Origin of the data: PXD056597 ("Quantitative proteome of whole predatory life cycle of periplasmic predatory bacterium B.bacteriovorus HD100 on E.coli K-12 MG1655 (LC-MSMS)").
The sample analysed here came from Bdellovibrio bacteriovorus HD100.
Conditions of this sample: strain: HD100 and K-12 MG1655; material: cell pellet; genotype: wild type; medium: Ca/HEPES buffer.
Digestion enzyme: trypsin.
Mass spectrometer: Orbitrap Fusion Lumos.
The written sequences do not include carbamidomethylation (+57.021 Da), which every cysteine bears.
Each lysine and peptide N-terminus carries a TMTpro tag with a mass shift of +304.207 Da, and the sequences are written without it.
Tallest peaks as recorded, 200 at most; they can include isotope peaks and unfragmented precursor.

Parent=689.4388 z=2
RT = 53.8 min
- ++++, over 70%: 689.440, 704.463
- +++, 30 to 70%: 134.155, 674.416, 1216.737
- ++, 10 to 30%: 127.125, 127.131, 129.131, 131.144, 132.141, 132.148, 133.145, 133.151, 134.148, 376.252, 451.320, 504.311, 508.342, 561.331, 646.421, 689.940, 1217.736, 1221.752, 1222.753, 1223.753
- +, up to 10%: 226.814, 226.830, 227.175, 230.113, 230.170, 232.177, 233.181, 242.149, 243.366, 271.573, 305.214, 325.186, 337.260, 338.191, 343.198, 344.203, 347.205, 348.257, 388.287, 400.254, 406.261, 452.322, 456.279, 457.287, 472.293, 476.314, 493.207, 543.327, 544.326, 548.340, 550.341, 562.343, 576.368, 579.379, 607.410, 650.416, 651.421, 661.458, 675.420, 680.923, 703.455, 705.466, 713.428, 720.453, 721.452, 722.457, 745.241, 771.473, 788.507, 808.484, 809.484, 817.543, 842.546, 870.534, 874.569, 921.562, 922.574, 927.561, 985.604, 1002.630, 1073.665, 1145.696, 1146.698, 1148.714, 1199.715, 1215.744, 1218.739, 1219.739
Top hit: AQGLPVGK, probability 99%
Mods: only the fixed ones | Precursor error: -0.5 ppm | Matched intensity: 74% | From protein: Phosphoglycerate kinase (pgk, P62410) | Residues: 234-241 | Protein's organism: Bdellovibrio bacteriovorus | Observed mass: 1376.863 Da
Peak assignments: tag reporter 127.125, tag reporter 127.131, tag reporter 129.131, tag reporter 131.144, tag reporter 132.141, tag reporter 132.148, tag reporter 133.145, tag reporter 133.151, tag reporter 134.148, tag reporter 134.155, intact tag 305.214, a1+ 348.257, b1+ 376.252, y1+ 451.320, y1+ 13C 452.322, a2+ 476.314, b2+ 504.311, y2+ 508.342, b3+ 561.331, y3+ 607.410, a4+ 646.421, b4+ 674.416, b4+ 13C 675.420, parent-NH3++ 680.923, parent++ 689.440, parent++ 13C 689.940, y4+ 704.463, y4+ 13C 705.466, b5+ 771.473, y5+ 817.543, a6+ 842.546, b6+ 870.534, y6+ 874.569, b7+ 927.561, y7-NH3+ 985.604, y7+ 1002.630